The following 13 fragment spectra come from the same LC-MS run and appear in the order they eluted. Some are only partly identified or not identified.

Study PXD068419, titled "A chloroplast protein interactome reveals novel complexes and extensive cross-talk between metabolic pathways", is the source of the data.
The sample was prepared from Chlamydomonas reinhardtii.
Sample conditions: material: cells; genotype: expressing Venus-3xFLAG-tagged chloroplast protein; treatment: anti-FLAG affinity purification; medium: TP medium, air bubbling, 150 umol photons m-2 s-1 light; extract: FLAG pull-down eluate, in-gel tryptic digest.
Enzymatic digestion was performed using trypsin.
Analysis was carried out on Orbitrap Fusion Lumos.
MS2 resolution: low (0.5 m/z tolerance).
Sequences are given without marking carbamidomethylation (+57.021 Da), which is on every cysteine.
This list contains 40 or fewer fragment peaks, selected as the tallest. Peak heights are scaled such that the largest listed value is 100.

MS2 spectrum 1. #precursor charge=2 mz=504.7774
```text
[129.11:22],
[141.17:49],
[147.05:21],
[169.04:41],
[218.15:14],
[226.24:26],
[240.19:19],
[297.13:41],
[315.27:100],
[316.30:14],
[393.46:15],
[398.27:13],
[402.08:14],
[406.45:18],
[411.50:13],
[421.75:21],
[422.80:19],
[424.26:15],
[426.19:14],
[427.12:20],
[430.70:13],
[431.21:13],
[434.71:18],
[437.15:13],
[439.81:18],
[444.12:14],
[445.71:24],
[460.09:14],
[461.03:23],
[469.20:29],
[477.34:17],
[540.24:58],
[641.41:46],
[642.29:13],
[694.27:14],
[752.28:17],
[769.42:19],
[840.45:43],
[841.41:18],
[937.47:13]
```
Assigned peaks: 147.05 y1, 218.15 y2, 315.27 y3, 540.24 y6, 641.41 y7, 226.24 b2, 297.13 b3, 469.20 b5, 694.27 b8, 129.11 y1-H2O, 642.29 y7 iso1
Proposed sequence: QPAATGPAPAK
Probability: 0.98
Modifications: none; Calculated monoisotopic mass: 1007.5400 Da; Error: +0.3 ppm; Explained intensity: 41%; Bond coverage: 7 of 10

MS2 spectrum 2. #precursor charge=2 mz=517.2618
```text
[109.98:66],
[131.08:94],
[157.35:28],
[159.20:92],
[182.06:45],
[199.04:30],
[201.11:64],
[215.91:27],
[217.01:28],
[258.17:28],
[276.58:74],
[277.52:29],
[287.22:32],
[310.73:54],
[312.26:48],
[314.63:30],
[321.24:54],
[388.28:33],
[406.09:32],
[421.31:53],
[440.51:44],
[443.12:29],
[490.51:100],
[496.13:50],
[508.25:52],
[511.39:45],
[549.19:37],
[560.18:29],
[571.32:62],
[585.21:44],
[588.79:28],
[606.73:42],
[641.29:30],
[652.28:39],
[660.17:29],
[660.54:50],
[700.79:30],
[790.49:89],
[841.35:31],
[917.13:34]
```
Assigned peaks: nothing assigned
Proposed sequence: no peptide assigned

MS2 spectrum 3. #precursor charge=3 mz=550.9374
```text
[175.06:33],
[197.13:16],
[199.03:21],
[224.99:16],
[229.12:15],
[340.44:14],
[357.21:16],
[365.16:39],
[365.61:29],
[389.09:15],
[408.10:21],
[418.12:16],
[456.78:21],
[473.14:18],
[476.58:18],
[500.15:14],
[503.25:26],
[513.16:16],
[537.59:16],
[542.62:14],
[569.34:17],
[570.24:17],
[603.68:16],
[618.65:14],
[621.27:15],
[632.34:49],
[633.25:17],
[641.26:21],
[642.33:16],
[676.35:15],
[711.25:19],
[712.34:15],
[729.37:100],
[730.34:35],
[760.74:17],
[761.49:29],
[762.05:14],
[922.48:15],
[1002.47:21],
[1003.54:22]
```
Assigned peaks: 175.06 y1, 503.25 y4, 632.34 y5, 729.37 y6, 365.16 y6++, 1002.47 y9, 762.05 y13++, 922.48 b8, 229.12 y2-NH3, 357.21 y3-NH3, 389.09 b3-H2O, 621.27 a5, 633.25 y5 iso1, 730.34 y6 iso1
Proposed sequence: KYDEIDSAPEEKAR
Probability: 0.90
Modifications: none; Calculated monoisotopic mass: 1649.7897 Da; Error: +0.4 ppm; Explained intensity: 47%; Bond coverage: 6 of 13

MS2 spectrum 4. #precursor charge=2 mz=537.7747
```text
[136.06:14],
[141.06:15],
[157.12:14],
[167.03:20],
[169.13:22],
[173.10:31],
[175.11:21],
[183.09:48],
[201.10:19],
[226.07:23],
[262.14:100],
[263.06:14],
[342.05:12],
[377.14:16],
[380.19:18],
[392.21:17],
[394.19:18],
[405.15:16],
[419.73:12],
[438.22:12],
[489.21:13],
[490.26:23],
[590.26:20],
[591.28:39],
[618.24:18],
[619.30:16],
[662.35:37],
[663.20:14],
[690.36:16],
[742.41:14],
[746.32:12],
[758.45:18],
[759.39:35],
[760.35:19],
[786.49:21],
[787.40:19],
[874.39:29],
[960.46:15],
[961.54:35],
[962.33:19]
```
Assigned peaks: nothing assigned
Proposed sequence: unassigned

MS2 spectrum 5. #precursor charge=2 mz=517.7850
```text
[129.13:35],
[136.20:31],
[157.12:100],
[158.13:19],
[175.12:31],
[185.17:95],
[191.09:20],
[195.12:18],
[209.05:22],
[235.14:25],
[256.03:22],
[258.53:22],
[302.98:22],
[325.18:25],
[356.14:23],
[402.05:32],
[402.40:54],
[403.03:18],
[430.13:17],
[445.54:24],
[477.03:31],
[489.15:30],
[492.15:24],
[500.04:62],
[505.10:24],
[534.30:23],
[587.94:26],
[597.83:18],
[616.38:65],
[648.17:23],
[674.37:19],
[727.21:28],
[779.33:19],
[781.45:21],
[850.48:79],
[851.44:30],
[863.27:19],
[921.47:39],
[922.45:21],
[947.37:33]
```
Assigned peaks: 175.12 y1, 402.40 y4, 616.38 y6, 779.33 y7, 850.48 y8, 921.47 y9, 185.17 b2, 157.12 a2, 136.20 immonium Y, 851.44 y8 iso1, 922.45 y9 iso1
Proposed sequence: IAAYVDVAGR
Probability: 0.99
Modifications: none; Calculated monoisotopic mass: 1033.5556 Da; Error: -0.2 ppm; Explained intensity: 44%; Bond coverage: 6 of 9

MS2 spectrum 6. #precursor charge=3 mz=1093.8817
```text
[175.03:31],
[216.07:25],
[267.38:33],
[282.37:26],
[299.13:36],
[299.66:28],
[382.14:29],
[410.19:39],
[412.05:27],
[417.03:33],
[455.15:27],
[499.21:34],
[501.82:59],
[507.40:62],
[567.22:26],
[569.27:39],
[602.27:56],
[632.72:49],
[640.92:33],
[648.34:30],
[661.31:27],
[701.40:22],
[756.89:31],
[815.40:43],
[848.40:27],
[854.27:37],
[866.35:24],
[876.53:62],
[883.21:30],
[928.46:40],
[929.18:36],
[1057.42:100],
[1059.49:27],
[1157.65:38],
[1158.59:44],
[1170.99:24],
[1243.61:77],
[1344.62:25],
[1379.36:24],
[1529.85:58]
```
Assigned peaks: 175.03 y1, 602.27 y5, 701.40 y6, 815.40 y7, 928.46 y8, 1057.42 y9, 1243.61 y11, 1344.62 y12, 1529.85 y14, 216.07 b2, 1059.49 b10, 1158.59 b11, 299.13 b3-H2O, 412.05 b4-H2O, 499.21 a5
Proposed sequence: NTTLPTSKSEVFSTAADGQTSVEINVLQGER
Probability: 0.90
Modifications: none; Calculated monoisotopic mass: 3278.6266 Da; Error: -1.0 ppm; Explained intensity: 42%; Bond coverage: 12 of 30

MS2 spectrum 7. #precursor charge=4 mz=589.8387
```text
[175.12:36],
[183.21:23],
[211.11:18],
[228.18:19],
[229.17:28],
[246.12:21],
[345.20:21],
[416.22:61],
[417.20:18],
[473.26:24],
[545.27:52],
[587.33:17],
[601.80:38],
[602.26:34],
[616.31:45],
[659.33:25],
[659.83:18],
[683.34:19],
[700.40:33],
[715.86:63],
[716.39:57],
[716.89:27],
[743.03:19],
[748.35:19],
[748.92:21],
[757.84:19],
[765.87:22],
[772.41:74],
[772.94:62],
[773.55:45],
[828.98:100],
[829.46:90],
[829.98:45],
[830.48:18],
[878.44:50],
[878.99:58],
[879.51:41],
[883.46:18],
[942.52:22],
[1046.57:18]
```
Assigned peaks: 175.12 y1, 246.12 y2, 345.20 y3, 416.22 y4, 545.27 y5, 616.31 y6, 883.46 y9, 1046.57 y10, 601.80 y11++, 659.33 y12++, 715.86 y13++, 772.41 y14++, 828.98 y15++, 878.99 y16++, 942.52 y17++, 228.18 b2, 473.26 b5, 700.40 b7, 765.87 b14++, 229.17 y2-NH3, 211.11 b2-NH3, 683.34 b7-NH3, 417.20 y4 iso1
Proposed sequence: INSGTKVILLDRYGPLAEAVAR
Probability: 0.99
Modifications: none; Calculated monoisotopic mass: 2355.3274 Da; Error: -0.7 ppm; Explained intensity: 58%; Bond coverage: 17 of 21

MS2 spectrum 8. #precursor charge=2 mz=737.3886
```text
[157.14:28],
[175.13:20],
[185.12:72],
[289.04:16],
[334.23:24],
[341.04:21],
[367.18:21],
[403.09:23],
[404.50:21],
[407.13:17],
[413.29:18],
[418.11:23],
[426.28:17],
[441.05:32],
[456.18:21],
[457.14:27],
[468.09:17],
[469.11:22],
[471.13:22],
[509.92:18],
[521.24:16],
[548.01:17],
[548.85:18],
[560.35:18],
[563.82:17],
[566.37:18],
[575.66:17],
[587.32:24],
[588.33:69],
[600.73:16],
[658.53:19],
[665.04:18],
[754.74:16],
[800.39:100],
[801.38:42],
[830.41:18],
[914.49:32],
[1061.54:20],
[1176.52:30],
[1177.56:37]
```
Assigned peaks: 175.13 y1, 588.33 y6, 800.39 y8, 914.49 y9, 1061.54 y10, 1176.52 y11, 185.12 b2, 413.29 b4, 560.35 b5, 157.14 a2 or y1-H2O, 801.38 y8 iso1
Proposed sequence: ALLDFNPDVGTVGR
Probability: 0.98
Modifications: none; Calculated monoisotopic mass: 1472.7623 Da; Error: +0.2 ppm; Explained intensity: 43%; Bond coverage: 7 of 13

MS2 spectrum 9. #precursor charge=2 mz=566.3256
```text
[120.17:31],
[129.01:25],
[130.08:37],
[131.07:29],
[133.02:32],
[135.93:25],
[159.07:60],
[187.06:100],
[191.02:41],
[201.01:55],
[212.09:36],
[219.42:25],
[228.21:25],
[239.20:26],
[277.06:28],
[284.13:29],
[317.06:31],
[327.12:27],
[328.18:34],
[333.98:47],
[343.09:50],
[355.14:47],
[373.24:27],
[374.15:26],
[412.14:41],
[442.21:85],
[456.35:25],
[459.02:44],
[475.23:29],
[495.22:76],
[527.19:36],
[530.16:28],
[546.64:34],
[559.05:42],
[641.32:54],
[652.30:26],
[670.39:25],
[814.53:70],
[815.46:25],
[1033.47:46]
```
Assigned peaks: 373.24 y3, 814.53 y7, 187.06 b2, 129.01 y1-H2O, 159.07 a2, 815.46 y7 iso1
Proposed sequence: VSMDLNVLIK
Probability: 0.90
Modifications: none; Calculated monoisotopic mass: 1130.6369 Da; Error: -0.3 ppm; Explained intensity: 19%; Bond coverage: 3 of 9

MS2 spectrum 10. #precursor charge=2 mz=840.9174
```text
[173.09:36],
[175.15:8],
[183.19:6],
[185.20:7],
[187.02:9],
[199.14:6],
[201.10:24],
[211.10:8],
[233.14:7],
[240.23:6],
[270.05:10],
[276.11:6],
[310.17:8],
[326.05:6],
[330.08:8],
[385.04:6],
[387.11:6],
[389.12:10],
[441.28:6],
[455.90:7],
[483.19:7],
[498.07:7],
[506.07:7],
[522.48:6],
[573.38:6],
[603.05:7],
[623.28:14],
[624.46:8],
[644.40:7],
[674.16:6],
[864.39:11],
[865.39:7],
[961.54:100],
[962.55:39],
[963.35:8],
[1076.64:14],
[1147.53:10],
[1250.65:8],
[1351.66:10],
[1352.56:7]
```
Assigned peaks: nothing assigned
Proposed sequence: unidentified

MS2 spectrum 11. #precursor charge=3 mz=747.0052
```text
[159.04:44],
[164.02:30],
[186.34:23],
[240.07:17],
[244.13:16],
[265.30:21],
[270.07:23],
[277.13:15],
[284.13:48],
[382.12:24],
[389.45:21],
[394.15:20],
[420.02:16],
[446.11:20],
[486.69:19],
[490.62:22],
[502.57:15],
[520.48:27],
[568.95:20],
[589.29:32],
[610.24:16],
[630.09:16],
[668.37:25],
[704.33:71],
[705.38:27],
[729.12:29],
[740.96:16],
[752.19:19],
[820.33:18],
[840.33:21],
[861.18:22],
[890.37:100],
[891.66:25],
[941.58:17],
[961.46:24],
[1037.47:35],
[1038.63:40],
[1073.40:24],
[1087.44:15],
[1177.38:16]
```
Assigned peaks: 589.29 y5, 704.33 y6, 890.37 y8, 1037.47 y9, 820.33 y14++, 1038.63 y18++, 729.12 b6, 270.07 y2-H2O, 840.33 b7-H2O, 740.96 precursor-H2O+++, 159.04 immonium W, 705.38 y6 iso1
Proposed sequence: YHDGQQEWGTFADDLSTLR
Probability: 0.90
Modifications: none; Calculated monoisotopic mass: 2237.9978 Da; Error: -1.8 ppm; Explained intensity: 43%; Bond coverage: 7 of 18

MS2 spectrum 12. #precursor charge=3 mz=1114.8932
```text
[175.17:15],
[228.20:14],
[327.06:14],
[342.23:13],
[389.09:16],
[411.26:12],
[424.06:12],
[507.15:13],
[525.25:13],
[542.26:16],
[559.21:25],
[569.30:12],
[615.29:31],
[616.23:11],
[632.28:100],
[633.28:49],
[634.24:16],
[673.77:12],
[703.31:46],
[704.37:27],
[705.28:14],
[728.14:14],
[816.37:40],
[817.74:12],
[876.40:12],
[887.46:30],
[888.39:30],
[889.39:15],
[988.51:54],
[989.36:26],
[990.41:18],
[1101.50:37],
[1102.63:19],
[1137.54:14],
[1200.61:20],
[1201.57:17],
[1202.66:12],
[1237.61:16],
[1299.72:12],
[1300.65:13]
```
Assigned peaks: 175.17 y1, 632.28 y5, 703.31 y6, 816.37 y7, 887.46 y8, 988.51 y9, 1101.50 y10, 1200.61 y11, 1299.72 y12, 228.20 y2-H2O, 389.09 y3-NH3, 615.29 y5-NH3, 559.21 b5-NH3, 888.39 b8-NH3, 1300.65 b13-H2O, 616.23 y5-NH3 iso1, 633.28 y5 iso1, 704.37 y6 iso1, 889.39 b8-NH3 iso1, 989.36 y9 iso1, 1102.63 y10 iso1, 1201.57 y11 iso1
Proposed sequence: AYINNLDTTPGTGPDGLAGTNVVLTALAPECAR
Probability: 0.90
Modifications: only the fixed ones; Calculated monoisotopic mass: 3341.6562 Da; Error: +0.5 ppm; Explained intensity: 73%; Bond coverage: 9 of 32

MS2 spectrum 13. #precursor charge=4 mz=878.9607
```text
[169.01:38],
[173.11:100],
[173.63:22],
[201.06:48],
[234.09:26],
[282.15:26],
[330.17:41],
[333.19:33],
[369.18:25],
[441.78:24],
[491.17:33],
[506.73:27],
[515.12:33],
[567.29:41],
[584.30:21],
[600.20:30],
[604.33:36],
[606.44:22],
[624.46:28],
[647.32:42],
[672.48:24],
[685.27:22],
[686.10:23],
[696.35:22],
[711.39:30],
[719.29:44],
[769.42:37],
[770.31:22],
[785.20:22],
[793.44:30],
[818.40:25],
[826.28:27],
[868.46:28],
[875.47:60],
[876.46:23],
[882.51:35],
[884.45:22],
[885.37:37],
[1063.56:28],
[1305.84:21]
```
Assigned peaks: 234.09 y2, 333.19 y3, 491.17 y5, 604.33 y6, 719.29 y7, 818.40 y8, 875.47 y9, 1063.56 y11, 1305.84 y13, 201.06 b2, 330.17 b3, 769.42 b8, 882.51 b9, 441.78 b9++, 584.30 b6-NH3, 173.11 a2, 770.31 b8 iso1, 876.46 y9 iso1
Proposed sequence: TVELASPALEAAAPAISNTVSDVLESTGVDLSAVSK
Probability: 0.90
Modifications: none; Calculated monoisotopic mass: 3511.8145 Da; Error: -0.2 ppm; Explained intensity: 51%; Bond coverage: 13 of 35